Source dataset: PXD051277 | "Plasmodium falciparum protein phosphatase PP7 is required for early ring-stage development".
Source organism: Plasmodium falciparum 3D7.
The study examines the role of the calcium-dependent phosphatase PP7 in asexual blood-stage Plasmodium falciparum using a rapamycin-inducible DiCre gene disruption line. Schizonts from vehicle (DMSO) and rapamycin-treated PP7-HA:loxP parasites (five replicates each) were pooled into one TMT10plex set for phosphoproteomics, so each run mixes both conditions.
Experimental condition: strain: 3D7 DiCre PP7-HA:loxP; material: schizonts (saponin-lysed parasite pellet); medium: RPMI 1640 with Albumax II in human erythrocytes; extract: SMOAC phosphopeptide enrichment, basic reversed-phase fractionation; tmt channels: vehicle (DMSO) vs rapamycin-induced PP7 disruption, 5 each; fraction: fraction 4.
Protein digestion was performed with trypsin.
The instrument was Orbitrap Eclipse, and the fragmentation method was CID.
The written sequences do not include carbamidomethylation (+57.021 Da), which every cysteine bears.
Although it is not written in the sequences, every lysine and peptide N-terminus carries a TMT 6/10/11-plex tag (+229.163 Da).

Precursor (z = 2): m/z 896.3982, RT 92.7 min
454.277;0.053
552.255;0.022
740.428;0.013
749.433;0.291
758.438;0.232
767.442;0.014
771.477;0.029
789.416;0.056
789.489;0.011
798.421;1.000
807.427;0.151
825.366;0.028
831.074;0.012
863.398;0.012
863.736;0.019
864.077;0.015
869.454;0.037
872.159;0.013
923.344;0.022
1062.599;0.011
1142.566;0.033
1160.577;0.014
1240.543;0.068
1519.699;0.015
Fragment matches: 552.255 is y4; 923.344 is y7; 869.454 is b3; 1240.543 is b6; 454.277 is y4-H3PO4; 825.366 is y7-H3PO4; 771.477 is b3-H3PO4; 1142.566 is b6-H3PO4; 1519.699 is b9-H3PO4
Proposed peptide: S(+79.97)KDS(+79.97)GFPS(+79.97)IR
Probability: 0.90
Calculated monoisotopic mass: 1790.7812 Da | Mass error: +0.3 ppm | Intensity explained: 14% | Bond coverage: 2 of 9 | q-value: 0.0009 | Protein: Inner membrane complex protein 1g, putative (PF3D7_0525800, Q8I3K7) | Protein positions: 274-283 | Organism: Plasmodium falciparum | Neutral mass: 1790.782 Da | Order not fixed by the main ion series: S1-D3, S4-F6, P7-R10